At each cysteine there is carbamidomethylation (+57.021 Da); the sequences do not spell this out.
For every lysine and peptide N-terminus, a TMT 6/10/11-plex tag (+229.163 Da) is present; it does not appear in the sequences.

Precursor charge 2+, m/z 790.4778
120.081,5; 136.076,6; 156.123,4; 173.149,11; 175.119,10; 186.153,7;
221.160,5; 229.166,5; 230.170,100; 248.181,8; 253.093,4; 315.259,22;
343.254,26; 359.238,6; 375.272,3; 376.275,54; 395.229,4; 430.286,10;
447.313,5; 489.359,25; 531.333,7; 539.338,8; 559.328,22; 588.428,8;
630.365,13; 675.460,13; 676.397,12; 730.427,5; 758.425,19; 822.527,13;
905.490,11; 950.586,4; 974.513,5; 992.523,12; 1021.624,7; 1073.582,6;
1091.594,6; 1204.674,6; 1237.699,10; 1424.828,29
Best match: ISEAQFSVLK (prob. 0.99)
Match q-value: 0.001 | Source protein: Vitellogenin (Vg, A9ZQ48) | Position in protein: 1470-1479
Assigned peaks: 120.081 is imm(F), 230.170 is intact tag, 315.259 is a1, 343.254 is b1, 376.275 is y1, 430.286 is b2, 489.359 is y2, 531.333 is a3, 559.328 is b3, 588.428 is y3, 630.365 is b4, 675.460 is y4, 730.427 is a5, 758.425 is b5, 822.527 is y5, 905.490 is b6, 950.586 is y6, 974.513 is b7-H2O, 992.523 is b7, 1021.624 is y7, 1073.582 is b8-H2O, 1091.594 is b8, 1204.674 is b9, 1237.699 is y9

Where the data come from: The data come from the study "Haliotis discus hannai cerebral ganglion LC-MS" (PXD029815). The sample material stems from Haliotis discus hannai. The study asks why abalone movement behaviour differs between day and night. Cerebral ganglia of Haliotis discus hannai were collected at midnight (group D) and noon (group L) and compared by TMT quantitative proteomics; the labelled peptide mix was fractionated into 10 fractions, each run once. The proteins had been digested by trypsin. The instrument was LTQ FT, and the fragmentation method was HCD.